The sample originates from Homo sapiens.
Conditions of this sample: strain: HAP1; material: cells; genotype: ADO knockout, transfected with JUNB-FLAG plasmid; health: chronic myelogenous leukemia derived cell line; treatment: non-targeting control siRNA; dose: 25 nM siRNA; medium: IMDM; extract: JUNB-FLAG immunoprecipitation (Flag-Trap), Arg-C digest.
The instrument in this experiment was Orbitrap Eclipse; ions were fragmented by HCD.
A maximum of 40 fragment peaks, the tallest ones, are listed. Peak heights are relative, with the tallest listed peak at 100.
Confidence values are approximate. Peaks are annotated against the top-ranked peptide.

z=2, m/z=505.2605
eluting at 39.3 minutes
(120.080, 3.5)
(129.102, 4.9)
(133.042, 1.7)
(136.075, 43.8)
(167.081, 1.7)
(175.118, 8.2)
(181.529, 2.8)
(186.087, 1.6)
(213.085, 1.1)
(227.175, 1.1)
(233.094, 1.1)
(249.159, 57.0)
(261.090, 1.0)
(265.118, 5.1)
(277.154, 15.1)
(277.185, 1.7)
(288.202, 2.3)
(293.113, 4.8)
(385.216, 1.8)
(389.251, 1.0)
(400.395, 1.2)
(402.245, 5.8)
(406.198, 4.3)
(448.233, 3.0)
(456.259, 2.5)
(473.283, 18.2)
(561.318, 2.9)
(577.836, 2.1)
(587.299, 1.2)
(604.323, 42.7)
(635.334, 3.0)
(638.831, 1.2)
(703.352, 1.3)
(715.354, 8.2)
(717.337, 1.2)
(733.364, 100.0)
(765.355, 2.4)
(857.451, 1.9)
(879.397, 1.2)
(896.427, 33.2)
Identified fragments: y1 (175.12), y2 (288.20), y3 (402.25), y4 (473.28), y5 (604.32), y6 (733.36), y7 (896.43), b2 (277.15), b3 (406.20), y3-NH3 (385.22), y4-NH3 (456.26), y5-NH3 (587.30), y6-H2O (715.35), y7-NH3 (879.40), a2 (249.16), internal AN (186.09), internal EM-CO (233.09), internal EM (261.09), internal YE-CO (265.12), internal YE (293.11), imm(Y) (136.08)
Likeliest peptide: LYEMANLR
Posterior probability: 0.99
PTMs: none; Chemical formula: C44H72N12O13S; Calculated mass: 1008.5063 Da; Mass error: +0.2 ppm; Explained intensity: 90%; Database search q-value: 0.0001; From protein: Probable ATP-dependent RNA helicase DHX34 (DHX34, Q14147); Taxon: Homo sapiens; Precursor neutral mass: 1008.506 Da; Residues whose order the peaks leave open: none